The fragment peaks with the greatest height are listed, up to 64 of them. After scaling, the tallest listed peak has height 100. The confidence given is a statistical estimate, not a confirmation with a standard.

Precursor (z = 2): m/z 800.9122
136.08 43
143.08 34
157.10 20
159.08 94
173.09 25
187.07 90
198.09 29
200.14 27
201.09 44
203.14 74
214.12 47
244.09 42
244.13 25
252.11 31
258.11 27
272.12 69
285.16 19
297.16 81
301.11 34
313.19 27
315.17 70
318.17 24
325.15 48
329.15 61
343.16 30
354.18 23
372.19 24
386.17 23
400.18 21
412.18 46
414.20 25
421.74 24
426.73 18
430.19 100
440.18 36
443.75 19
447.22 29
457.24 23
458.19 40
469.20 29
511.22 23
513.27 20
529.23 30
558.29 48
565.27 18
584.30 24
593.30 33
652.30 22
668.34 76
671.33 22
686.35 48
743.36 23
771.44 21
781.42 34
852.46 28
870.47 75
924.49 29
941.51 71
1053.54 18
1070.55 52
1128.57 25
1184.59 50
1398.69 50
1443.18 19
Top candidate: KADDKQIAAEGGVDAL
Posterior probability: 99%
Next best: none close
Modifications: none
Elemental formula: C67H113N19O26
Precursor mass error: -0.4 ppm
Bond coverage: 11 of 15
From protein: Mitochondrial proton/calcium exchanger protein (letm-1, Q9XVM0)
Location: 296-311
Precursor neutral mass: 1599.810 Da
Interpreted peaks: 203.14 y2, 318.17 y3, 200.14 b2, 315.17 b3, 430.19 b4, 558.29 b5, 686.35 b6, 870.47 b8, 941.51 b9, 1070.55 b10, 1184.59 b12, 1398.69 b14, 513.27 y6-H2O, 297.16 b3-H2O, 412.18 b4-H2O, 668.34 b6-H2O, 781.42 b7-H2O, 852.46 b8-H2O, 426.73 b8-H2O 2+, 924.49 b9-NH3, 143.08 int. AA, 157.10 int. GV, 159.08 int. AD-CO, 173.09 int. AE-CO, 187.07 int. AD, 201.09 int. AE, 214.12 int. GGV, 244.09 int. EGG, 244.13 int. DK, 258.11 int. AEG, 272.12 int. AAE, 313.19 int. QIA, 329.15 int. AAEG, 343.16 int. EGGV, 372.19 int. DKQ

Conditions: Sampled organism(s): Caenorhabditis elegans. Sample details: strain: syp-4::ha(ie29); gfp::cosa-1(meIs8); genotype: HA-tagged SYP-4, GFP-tagged COSA-1; material: meiotic nuclei from germline; time: young adult (48 hours after L1); medium: peptone-enriched nematode growth medium with E. coli OP50; treatment: bait: anti-HA antibody (SYP-4::HA); extract: anti-HA immunoprecipitation, in-gel digestion. Enzyme used for proteolysis: chymotrypsin.